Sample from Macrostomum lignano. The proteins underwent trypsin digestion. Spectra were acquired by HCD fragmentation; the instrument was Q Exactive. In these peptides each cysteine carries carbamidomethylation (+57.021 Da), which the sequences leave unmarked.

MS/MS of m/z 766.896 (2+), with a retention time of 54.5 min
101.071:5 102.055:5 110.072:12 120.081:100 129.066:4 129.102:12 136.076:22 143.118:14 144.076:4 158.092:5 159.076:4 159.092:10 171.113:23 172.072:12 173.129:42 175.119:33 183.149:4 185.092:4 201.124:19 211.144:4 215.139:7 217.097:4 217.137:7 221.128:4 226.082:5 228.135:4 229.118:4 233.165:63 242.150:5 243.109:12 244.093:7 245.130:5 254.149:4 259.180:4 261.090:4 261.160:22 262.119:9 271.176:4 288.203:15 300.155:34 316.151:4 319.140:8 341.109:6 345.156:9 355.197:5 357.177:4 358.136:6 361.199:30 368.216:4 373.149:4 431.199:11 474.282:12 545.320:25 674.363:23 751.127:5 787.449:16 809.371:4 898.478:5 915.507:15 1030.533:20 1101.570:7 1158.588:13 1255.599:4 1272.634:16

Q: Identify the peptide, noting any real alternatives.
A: LFNGADQLEAWIR
Match confidence: confident, 99%
Other candidates: none close

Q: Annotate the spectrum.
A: 120.08 (immonium F), 233.17 (a2), 175.12 (y1), 545.32 (y4), 674.36 (y5), 261.16 (b2), 1030.53 (y8), 1272.63 (y11), 787.45 (y6), 288.20 (y2), 915.51 (y7), 1158.59 (y10), 172.07 (int(NG)), 243.11 (int(NGA)), 474.28 (y3), 159.09 (immonium W), 262.12 (int(FN)), 319.14 (int(FNG)), 1101.57 (y9), 244.09 (int(DQ)), 358.14 (int(NGAD)), 101.07 (immonium Q), 158.09 (y1-NH3), 102.06 (immonium E), 242.15 (int(QL)), 898.48 (y7-NH3), 271.18 (y2-NH3), 1255.60 (y11-NH3), 144.08 (int(NG-CO)), 357.18 (int(DQL)), 129.07 (int(GA))

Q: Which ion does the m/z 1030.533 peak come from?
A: m/z 1030.533, ion y8, the last 8 residues (DQLEAWIR), charge 1+.

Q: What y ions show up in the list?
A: y1, y2, y3, y4, y5, y6, y7, y8, y9, y10 and y11.

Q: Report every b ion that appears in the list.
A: b2.